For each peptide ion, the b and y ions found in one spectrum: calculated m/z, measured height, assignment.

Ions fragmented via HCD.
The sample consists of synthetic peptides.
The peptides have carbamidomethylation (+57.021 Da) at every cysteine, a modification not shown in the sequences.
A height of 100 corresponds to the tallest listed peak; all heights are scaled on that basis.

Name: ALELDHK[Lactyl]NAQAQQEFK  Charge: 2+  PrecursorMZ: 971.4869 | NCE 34
147.113 , 51 "y1"
185.128 , 63 "b2"
294.181 , 100 "y2"
314.171 , 41 "b3"
423.224 , 40 "y3"
532.772 , 13 "b9²⁺"
551.282 , 33 "y4"
679.341 , 47 "y5"
700.849 , 36 "y11²⁺"
750.378 , 37 "y6"
879.426 , 56 "y14²⁺"
879.457 , 56 "b7"
949.474 , 32 "y8"
993.500 , 39 "b8"
1063.517 , 63 "y9"
1064.537 , 60 "b9"
1192.596 , 69 "b10"
1263.633 , 84 "y10"
1391.691 , 28 "b12"
1515.719 , 25 "y12"
1648.792 , 16 "b14"

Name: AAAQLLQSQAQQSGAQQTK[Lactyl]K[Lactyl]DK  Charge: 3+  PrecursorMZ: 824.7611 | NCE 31
143.081 , 38 "b2"
147.113 , 64 "y1"
214.119 , 29 "b3"
262.140 , 35 "y2"
342.177 , 44 "b4"
382.213 , 19 "y5²⁺"
446.243 , 6 "y6²⁺"
455.261 , 83 "b5"
462.256 , 65 "y3"
545.791 , 5 "y8²⁺"
568.345 , 57 "b6"
574.301 , 1 "y9²⁺"
662.372 , 55 "y4"
681.847 , 2 "y11²⁺"
696.404 , 36 "b7"
763.420 , 100 "y5"
781.394 , 25 "y13²⁺"
783.436 , 10 "b8"
891.478 , 88 "y6"
911.495 , 6 "b9"
952.969 , 5 "y16²⁺"
982.532 , 3 "b10"
1019.537 , 81 "y7"
1090.574 , 35 "y8"
1110.590 , 13 "b11"
1147.595 , 95 "y9"
1163.585 , 19 "b21²⁺"
1234.627 , 72 "y10"
1238.649 , 3 "b12"
1362.686 , 19 "y11"
1453.739 , 1 "b15"
1561.782 , 8 "y13"

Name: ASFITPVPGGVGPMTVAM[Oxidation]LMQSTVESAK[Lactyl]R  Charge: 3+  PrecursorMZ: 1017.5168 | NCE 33
159.076 , 3 "b2"
175.119 , 44 "y1"
306.145 , 42 "b3"
375.235 , 28 "y2"
419.229 , 25 "b4"
446.272 , 17 "y3"
520.277 , 54 "b5"
533.304 , 69 "y4"
617.329 , 12 "b6"
662.347 , 67 "y5"
716.398 , 25 "b7"
761.415 , 38 "y6"
813.451 , 5 "b8"
862.463 , 50 "y7"
949.495 , 100 "y8"
1026.562 , 22 "b11"
1077.553 , 90 "y9"
1083.583 , 48 "b12"
1168.076 , 20 "y22²⁺"
1208.594 , 82 "y10"
1321.678 , 36 "y11"
1468.713 , 13 "y12"
1539.750 , 16 "y13"
1638.819 , 4 "y14"

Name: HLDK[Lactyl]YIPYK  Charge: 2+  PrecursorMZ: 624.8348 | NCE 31
147.113 , 89 "y1"
251.150 , 43 "b2"
283.650 , 10 "b4²⁺"
310.176 , 25 "y2"
365.182 , 5 "b5²⁺"
366.177 , 13 "b3"
407.229 , 100 "y3"
421.724 , 2 "b6²⁺"
470.250 , 4 "b7²⁺"
499.763 , 2 "y7²⁺"
520.313 , 4 "y4"
566.293 , 39 "b4"
729.357 , 69 "b5"
842.441 , 66 "b6"
998.519 , 26 "y7"
1102.557 , 4 "b8"
1111.603 , 3 "y8"

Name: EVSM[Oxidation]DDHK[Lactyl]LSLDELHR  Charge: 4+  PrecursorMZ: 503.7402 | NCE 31
156.593 , 15 "y2²⁺"
175.119 , 52 "y1"
213.135 , 26 "y3²⁺"
229.118 , 25 "b2"
277.656 , 18 "y4²⁺"
290.487 , 2 "y7³⁺"
312.178 , 79 "y2"
316.150 , 17 "b3"
335.169 , 21 "y5²⁺"
391.711 , 15 "y6²⁺"
394.887 , 2 "y9³⁺"
425.262 , 56 "y3"
435.227 , 28 "y7²⁺"
440.574 , 10 "y10³⁺"
478.916 , 12 "y11³⁺"
491.769 , 17 "y8²⁺"
515.711 , 3 "b8²⁺"
517.258 , 31 "y12³⁺"
554.305 , 57 "y4"
566.270 , 31 "y13³⁺"
591.828 , 3 "y9²⁺"
595.281 , 20 "y14³⁺"
615.769 , 2 "b10²⁺"
660.357 , 6 "y10²⁺"
669.331 , 100 "y5"
717.870 , 3 "y11²⁺"
775.384 , 22 "y12²⁺"
782.416 , 28 "y6"
869.448 , 40 "y7"
892.418 , 2 "y14²⁺"
982.532 , 13 "y8"
1030.415 , 2 "b8"
1182.648 , 3 "y9"
1230.531 , 2 "b10"

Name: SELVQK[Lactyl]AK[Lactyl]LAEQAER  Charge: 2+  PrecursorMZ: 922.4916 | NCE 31
175.119 , 23 "y1"
217.082 , 76 "b2"
304.162 , 11 "y2"
330.166 , 100 "b3"
375.199 , 15 "y3"
429.234 , 25 "b4"
503.257 , 27 "y4"
508.772 , 1 "y8²⁺"
544.291 , 1 "y9²⁺"
557.293 , 7 "b5"
632.300 , 35 "y5"
644.349 , 6 "y10²⁺"
671.367 , 1 "b11²⁺"
703.337 , 62 "y6"
708.378 , 7 "y11²⁺"
735.396 , 1 "b12²⁺"
757.409 , 11 "b6"
757.912 , 1 "y12²⁺"
814.454 , 1 "y13²⁺"
816.421 , 57 "y7"
828.446 , 7 "b7"
1016.537 , 55 "y8"
1028.562 , 4 "b8"
1087.574 , 92 "y9"
1141.646 , 2 "b9"
1212.683 , 1 "b10"
1287.690 , 43 "y10"
1415.749 , 46 "y11"
1514.817 , 8 "y12"
1540.822 , 1 "b13"
1627.901 , 1 "y13"

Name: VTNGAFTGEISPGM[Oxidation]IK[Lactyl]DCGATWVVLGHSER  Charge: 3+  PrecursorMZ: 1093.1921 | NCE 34
175.119 , 33 "y1"
201.123 , 30 "b2"
372.188 , 16 "b4"
391.194 , 31 "y3"
399.217 , 11 "y7²⁺"
528.253 , 19 "y4"
585.274 , 100 "y5"
698.358 , 78 "y6"
797.426 , 79 "y7"
896.495 , 37 "y8"
1082.574 , 38 "y9"
1101.028 , 18 "y19²⁺"
1183.622 , 41 "y10"
1254.659 , 14 "y11"
1311.680 , 25 "y12"